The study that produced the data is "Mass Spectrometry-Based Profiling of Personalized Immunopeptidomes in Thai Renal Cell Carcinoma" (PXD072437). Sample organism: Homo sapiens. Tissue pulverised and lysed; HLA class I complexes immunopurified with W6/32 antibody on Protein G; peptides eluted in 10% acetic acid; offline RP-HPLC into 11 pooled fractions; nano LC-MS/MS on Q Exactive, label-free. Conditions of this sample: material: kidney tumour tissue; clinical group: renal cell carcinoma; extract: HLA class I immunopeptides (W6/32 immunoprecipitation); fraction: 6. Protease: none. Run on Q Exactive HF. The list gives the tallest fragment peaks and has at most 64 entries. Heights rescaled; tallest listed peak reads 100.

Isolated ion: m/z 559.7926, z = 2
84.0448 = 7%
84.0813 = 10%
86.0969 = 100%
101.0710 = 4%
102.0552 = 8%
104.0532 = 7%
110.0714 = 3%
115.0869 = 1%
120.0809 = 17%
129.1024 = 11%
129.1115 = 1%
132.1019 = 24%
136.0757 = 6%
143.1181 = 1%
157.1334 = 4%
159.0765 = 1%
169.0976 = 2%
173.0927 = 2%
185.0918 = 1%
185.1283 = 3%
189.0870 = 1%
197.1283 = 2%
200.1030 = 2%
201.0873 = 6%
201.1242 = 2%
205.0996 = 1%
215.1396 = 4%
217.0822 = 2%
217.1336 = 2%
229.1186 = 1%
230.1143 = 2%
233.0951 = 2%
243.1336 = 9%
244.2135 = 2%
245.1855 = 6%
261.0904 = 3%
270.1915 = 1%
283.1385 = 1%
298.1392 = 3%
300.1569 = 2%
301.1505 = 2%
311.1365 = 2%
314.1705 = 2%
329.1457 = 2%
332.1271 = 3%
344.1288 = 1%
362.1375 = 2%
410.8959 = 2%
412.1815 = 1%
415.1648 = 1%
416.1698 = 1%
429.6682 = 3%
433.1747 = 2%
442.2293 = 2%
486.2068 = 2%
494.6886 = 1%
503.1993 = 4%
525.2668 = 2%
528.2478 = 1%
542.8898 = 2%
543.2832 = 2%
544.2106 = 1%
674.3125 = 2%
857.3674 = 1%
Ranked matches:
1. IEAQTMEALL (confidence 99%)
Chemical formula: C48H83N11O17S
Mass error: +1.6 ppm
Explained intensity: 69%
Backbone bonds with an ion: 6 of 9
Protein match: Ribosome-binding protein 1 (RRBP1, Q9P2E9)
Position in protein: 1059-1068
Residues the ladder does not order: I1-E2, T5-M6, E7-A8
Fragment ions:
84.0448: imm(E-H2O)
86.0969: imm(L/I)
101.0710: imm(Q)
102.0552: imm(E)
104.0532: imm(M)
132.1019: y1
157.1334: int AL-CO
173.0927: int EA-CO
185.1283: int AL
200.1030: int AQ
201.0873: int EA
205.0996: int TM-CO
215.1396: a2
230.1143: int QT
233.0951: int TM
243.1336: b2
245.1855: y2
261.0904: int ME
283.1385: int AQT-H2O
301.1505: int AQT
311.1365: int EAQ-H2O
314.1705: b3
329.1457: int EAQ
332.1271: int MEA
344.1288: int TME-H2O
362.1375: int TME
433.1747: int TMEA
442.2293: b4
525.2668: b5-H2O
674.3125: b6
857.3674: b8-NH3